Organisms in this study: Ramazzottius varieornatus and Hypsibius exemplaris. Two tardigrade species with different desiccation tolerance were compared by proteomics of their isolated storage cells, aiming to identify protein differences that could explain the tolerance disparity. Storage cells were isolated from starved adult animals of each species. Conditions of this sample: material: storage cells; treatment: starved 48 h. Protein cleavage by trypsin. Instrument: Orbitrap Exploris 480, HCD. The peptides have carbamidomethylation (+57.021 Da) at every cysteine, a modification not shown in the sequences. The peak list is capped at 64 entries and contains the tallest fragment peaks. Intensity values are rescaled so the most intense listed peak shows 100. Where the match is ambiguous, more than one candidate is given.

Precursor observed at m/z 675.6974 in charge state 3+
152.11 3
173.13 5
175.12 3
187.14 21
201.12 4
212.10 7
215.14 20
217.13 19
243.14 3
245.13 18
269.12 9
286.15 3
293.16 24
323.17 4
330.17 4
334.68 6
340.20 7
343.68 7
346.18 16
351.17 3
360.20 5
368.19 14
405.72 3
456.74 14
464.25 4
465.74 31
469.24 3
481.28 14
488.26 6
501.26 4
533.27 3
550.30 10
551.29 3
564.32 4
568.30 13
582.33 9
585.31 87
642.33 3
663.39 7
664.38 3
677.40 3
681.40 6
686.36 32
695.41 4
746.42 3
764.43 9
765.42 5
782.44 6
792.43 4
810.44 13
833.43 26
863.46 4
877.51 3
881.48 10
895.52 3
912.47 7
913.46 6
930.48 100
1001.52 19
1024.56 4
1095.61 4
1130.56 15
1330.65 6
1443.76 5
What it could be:
1) LTPNGVLSIEAPFTPQANR, confident
PTMs: none | Theoretical neutral mass: 2024.0691 Da | Backbone bonds with an ion: 13 of 18 | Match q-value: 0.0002 | From protein: HSP20-3 (RvY_03967-1, A0A1D1UZ79) | Location: 149-167 | Species: Ramazzottius varieornatus | Precursor neutral mass: 2024.070 Da
Ions assigned: {"internal LS-CO": 173.13, "y1": 175.12, "a2": 187.14, "internal LS": 201.12, "internal PN": 212.10, "b2": 215.14, "internal PF-CO": 217.13, "internal IE": 243.14, "internal PF": 245.13, "internal PNG": 269.12, "y5^2+": 293.16, "internal SIE": 330.17, "y6-H2O^2+": 334.68, "y6^2+": 343.68, "internal PFT": 346.18, "y3": 360.20, "internal PNGV": 368.19, "y8-H2O^2+": 456.74, "y8^2+": 465.74, "internal PNGVL": 481.28, "y4": 488.26, "y9^2+": 501.26, "b6-H2O": 564.32, "b6": 582.33, "y5": 585.31, "internal PFTPQA": 642.33, "b7-H2O": 677.40, "y6": 686.36, "b7": 695.41, "b8-H2O": 764.43, "b8": 782.44, "y7": 833.43, "b9-H2O": 877.51, "b9": 895.52, "y8-H2O": 912.47, "y8": 930.48, "y9": 1001.52, "b10": 1024.56, "b11": 1095.61, "y10": 1130.56, "y13": 1443.76}